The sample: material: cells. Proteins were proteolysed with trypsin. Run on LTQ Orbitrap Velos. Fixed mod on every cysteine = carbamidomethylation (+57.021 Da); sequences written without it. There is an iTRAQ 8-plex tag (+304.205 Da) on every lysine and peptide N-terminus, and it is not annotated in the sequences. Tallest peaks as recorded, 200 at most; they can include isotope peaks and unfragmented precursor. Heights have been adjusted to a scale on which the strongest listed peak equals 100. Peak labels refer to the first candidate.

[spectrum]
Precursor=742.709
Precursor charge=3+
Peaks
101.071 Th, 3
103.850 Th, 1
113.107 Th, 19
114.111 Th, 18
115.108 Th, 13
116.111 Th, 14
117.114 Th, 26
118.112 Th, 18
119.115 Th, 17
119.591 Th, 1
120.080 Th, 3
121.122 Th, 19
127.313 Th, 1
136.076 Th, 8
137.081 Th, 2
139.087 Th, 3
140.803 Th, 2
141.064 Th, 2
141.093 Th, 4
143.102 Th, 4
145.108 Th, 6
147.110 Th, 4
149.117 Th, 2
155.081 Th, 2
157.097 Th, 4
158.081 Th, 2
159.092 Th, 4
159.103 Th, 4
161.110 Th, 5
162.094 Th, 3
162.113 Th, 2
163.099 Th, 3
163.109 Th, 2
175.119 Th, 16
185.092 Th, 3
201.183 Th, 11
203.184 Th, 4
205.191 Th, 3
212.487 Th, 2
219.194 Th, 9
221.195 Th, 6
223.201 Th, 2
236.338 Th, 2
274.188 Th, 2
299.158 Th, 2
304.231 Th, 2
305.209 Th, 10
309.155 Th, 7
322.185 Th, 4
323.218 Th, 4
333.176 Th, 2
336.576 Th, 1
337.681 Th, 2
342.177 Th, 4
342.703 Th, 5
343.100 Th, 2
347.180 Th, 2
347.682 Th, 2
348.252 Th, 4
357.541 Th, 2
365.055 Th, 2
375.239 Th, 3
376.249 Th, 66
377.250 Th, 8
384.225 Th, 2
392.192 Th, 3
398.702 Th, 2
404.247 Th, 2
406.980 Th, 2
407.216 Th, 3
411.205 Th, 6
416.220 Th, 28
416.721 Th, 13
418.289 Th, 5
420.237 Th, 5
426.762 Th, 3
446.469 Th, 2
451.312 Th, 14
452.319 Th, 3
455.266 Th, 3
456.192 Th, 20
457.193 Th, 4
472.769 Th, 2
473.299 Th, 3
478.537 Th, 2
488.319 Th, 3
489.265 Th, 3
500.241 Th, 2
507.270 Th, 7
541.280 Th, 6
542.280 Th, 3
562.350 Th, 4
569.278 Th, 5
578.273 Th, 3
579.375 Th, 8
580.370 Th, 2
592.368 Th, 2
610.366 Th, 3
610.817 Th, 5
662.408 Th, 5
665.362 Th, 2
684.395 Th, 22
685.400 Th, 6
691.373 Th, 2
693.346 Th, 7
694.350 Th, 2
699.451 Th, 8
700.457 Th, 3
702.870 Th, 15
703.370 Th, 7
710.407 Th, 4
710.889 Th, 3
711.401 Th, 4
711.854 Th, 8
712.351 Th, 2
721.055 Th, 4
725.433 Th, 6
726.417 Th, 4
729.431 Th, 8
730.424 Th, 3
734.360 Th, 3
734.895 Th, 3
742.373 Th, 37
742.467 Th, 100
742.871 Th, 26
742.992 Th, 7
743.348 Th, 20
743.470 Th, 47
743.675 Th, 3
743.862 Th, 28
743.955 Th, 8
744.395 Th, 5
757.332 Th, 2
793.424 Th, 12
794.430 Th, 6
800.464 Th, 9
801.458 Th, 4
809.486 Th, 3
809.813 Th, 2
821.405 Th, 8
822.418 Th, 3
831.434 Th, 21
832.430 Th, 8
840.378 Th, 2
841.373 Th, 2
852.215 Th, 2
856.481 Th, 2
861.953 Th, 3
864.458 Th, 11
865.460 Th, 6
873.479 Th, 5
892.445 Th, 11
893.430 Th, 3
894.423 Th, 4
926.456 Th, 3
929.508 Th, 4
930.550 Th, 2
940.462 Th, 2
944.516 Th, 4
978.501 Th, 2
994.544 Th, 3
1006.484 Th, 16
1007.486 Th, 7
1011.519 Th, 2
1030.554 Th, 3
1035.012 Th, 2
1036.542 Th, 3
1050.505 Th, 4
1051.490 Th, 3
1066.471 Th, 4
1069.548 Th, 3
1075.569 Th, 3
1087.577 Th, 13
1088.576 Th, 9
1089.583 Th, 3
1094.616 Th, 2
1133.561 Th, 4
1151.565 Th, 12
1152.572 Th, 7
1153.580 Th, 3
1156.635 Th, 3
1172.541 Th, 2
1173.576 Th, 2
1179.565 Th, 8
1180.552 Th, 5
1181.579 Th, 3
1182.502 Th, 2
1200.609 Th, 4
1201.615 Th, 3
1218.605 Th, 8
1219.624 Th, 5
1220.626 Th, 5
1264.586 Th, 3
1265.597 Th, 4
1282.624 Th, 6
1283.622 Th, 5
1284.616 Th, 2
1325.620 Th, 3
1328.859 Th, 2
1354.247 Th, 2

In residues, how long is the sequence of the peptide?
18 amino acid residues.

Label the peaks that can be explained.
175.119 y(1), 274.188 y(2), 375.239 y(3), 488.319 y(4), 793.424 y(7), 864.458 y(8), 1151.565 y(11), 1282.624 y(12), 376.249 b(1), 473.299 b(2), 684.395 b(4), 831.434 b(5), 944.516 b(6), 1075.569 b(7), 800.464 y(8)-CH4SO, 929.508 y(9)-CH4SO, 1030.554 y(10)-CH4SO, 1087.577 y(11)-CH4SO, 1133.561 y(11)-H2O, 1264.586 y(12)-H2O, 1265.597 y(12)-NH3, 348.252 a(1), 309.155 int(PPN), 456.192 int(PPNM[+15.9949]), 569.278 int(PPNM[+15.9949]I), 113.107 reporter, 114.111 reporter, 115.108 reporter, 116.111 reporter, 117.114 reporter, 118.112 reporter, 119.115 reporter, 121.122 reporter, 377.250 b(1) M+1, 457.193 int(PPNM[+15.9949]) M+1, 685.400 b(4) M+1, 794.430 y(7) M+1, 832.430 b(5) M+1, 865.460 y(8) M+1, 1088.576 y(11)-CH4SO M+1, 1089.583 y(11)-CH4SO M+2, 1152.572 y(11) M+1, 1153.580 y(11) M+2, 1283.622 y(12) M+1, 1284.616 y(12) M+2

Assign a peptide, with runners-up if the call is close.
APPNM[+15.9949]IMGTEAGTM[+15.9949]LTVR [0.99]

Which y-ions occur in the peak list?
y1, y2, y3, y4, y7, y8, y11 and y12.

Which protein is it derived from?
Carbonic anhydrase (CA, Q945G8), residues 102 to 119 (shared; other genes: 1).

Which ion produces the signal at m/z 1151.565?
The peak at m/z 1151.565 belongs to y(11), i.e. the last 11 residues (GTEAGTMLTVR), charge 1+.